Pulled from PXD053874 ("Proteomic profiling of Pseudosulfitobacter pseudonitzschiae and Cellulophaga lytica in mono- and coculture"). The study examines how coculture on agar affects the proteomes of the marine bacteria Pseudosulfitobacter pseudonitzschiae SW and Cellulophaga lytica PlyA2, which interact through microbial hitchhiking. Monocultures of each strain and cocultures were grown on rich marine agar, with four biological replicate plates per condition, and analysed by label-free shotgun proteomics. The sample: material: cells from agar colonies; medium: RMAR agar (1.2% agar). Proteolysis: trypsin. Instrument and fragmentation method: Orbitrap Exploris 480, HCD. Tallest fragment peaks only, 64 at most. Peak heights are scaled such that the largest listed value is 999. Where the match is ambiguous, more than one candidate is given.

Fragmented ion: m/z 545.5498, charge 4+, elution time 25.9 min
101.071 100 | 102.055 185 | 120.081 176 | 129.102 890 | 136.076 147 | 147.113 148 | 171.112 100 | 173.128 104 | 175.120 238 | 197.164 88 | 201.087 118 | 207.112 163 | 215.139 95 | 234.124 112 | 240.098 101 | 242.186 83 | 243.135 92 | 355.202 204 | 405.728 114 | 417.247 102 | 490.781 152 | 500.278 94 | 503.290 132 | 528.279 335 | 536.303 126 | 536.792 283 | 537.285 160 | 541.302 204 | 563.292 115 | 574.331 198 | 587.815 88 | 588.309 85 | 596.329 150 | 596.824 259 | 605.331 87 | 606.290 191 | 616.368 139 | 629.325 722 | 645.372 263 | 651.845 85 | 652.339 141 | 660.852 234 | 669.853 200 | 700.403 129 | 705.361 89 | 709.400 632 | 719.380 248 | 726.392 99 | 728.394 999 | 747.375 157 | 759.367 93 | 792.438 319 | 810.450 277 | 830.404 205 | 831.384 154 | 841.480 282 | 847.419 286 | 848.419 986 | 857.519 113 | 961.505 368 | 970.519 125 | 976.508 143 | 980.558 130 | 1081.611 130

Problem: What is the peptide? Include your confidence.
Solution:
1. TRIEEVIEQTGLTPEAHKK (prob. 99%)

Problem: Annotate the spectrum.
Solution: 101.071 = immonium Q, 102.055 = immonium E, 129.102 = y_1-H2O, 147.113 = y_1, 171.112 = int GL, 201.087 = int EA, 215.139 = int LT, 243.135 = int IE, 355.202 = y_6^2+, 405.728 = y_7^2+, 490.781 = y_9^2+, 500.278 = b_4, 528.279 = int RIEE, 541.302 = y_10^2+, 563.292 = int PEAHK, 596.329 = y_11-H2O^2+, 596.824 = y_11-NH3^2+, 605.331 = y_11^2+, 629.325 = b_5, 660.852 = y_12-H2O^2+, 669.853 = y_12^2+, 700.403 = a_6, 709.400 = y_6, 726.392 = y_13^2+, 728.394 = b_6, 792.438 = y_7-H2O, 810.450 = y_7, 841.480 = b_7, 961.505 = y_17^2+, 970.519 = b_8, 980.558 = y_9, 1081.611 = y_10

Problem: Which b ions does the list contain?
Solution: b4, b5, b6, b7 and b8.

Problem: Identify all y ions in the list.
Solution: y1, y6, y7, y9, y10, y11, y12, y13 and y17.